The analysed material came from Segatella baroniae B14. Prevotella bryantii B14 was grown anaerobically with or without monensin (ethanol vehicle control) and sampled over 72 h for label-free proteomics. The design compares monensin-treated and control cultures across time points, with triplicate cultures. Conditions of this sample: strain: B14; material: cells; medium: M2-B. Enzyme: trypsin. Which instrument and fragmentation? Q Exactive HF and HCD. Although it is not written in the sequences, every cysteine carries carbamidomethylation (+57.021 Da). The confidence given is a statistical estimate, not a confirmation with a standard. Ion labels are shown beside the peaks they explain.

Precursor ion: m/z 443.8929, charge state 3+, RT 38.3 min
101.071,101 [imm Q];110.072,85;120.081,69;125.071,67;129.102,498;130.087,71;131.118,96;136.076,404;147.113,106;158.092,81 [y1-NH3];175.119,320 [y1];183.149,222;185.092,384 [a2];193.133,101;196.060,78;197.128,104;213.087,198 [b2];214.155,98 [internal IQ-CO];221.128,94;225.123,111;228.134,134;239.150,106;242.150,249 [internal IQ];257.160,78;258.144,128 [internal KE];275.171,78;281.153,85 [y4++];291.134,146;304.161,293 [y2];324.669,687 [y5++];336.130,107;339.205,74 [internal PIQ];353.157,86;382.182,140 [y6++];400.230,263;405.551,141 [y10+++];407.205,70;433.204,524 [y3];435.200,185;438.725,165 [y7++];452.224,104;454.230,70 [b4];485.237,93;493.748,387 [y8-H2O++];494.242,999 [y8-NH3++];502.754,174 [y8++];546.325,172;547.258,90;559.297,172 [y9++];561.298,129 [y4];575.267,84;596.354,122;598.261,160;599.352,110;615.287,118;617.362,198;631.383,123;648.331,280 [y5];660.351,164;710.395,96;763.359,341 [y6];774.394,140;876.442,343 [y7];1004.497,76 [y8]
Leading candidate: DPIQLDSKEER
Reliability: 99%
Alternatives: none found
Modifications: none | Chemical formula: C55H92N16O22 | Calculated monoisotopic mass: 1328.6572 Da | Precursor error: -0.3 ppm | Matched intensity: 56% | Organism: Segatella baroniae | Neutral mass: 1328.657 Da | Residues the ladder does not order: none
Probably mixed in: QSHVYVATGLQK (3+, m/z 444.24): y1 147.113, y2 275.171, b3 353.157, b4 452.224, y5 546.325, b5 615.287, y6 617.362